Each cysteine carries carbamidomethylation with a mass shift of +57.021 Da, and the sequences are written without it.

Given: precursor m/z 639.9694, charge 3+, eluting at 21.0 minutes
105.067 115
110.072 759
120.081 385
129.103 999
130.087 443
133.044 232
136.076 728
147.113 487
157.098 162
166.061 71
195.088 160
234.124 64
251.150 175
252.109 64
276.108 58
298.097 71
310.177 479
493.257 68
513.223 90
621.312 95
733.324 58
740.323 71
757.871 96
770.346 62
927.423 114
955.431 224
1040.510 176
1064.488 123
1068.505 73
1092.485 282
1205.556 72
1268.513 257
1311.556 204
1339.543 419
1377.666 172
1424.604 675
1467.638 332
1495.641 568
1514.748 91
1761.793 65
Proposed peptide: GVSCHGSAPERGDNAIYK, high, 90%
PTMs: only the fixed ones
Chemical formula: C79H124N26O28S
Error: +3.4 ppm
Backbone bonds with an ion: 7 of 17
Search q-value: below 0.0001
Precursor neutral mass: 1916.886 Da
What each peak is: imm H 110.072, a2 129.103, y1-NH3 130.087, imm C(cam) 133.044, imm Y 136.076, y1 147.113, b2 157.098, int(HG) 195.088, int(CH) 298.097, y2 310.177, y14^2+ 757.871, y13 1377.666, b14 1424.604, a15 1467.638, b15 1495.641, y14 1514.748, y16 1761.793

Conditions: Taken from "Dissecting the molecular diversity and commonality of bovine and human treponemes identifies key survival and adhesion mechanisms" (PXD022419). The sample: material: cell pellet. The protein sample was treated with trypsin for digestion. Acquisition was done on Q Exactive.